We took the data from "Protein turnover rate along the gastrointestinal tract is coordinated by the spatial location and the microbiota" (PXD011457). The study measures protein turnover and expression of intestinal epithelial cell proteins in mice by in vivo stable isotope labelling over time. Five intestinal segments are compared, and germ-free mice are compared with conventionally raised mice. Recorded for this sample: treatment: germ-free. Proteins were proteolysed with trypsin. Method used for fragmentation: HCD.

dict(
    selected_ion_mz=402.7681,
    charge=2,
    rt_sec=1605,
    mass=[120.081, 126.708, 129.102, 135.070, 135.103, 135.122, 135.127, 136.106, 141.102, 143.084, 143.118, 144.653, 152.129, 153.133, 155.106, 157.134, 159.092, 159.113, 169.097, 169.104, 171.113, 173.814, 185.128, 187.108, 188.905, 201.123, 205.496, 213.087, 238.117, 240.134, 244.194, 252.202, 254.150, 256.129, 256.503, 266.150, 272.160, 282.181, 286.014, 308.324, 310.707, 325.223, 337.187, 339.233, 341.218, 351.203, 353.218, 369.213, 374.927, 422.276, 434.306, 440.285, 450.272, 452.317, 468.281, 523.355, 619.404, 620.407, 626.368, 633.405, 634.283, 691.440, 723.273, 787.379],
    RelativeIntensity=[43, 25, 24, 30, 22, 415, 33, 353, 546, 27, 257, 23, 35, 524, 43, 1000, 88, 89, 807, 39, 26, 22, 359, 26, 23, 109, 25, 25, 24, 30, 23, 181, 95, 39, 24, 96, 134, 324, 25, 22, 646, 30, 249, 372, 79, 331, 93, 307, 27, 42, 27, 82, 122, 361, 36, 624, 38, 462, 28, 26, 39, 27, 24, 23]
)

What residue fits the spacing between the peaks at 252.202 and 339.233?
The gap is 87.031, which matches serine (S), residue mass 87.032.

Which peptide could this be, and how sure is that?
LAPALSVK[Label:13C(6)] [99%]

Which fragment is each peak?
135.122: y1-H2O; 136.106: y1-NH3; 141.102: internal AP-CO; 153.133: y1; 157.134: a2; 159.113: internal SV-CO; 169.097: internal AP; 185.128: b2; 187.108: internal SV; 201.123: internal LS; 240.134: internal APA; 252.202: y2; 254.150: internal ALS-H2O; 272.160: internal ALS; 282.181: b3; 310.707: y6²⁺; 325.223: a4; 339.233: y3; 353.218: b4; 369.213: internal PALS; 434.306: y4-H2O; 452.317: y4; 468.281: internal PALSV; 523.355: y5; 620.407: y6; 691.440: y7

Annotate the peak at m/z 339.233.
m/z 339.233: y3, the last 3 residues (SVK), charge 1+.

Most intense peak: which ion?
m/z 157.134 represents a2, namely the first 2 residues (LA), charge 1+, minus CO.

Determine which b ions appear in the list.
b2, b3 and b4.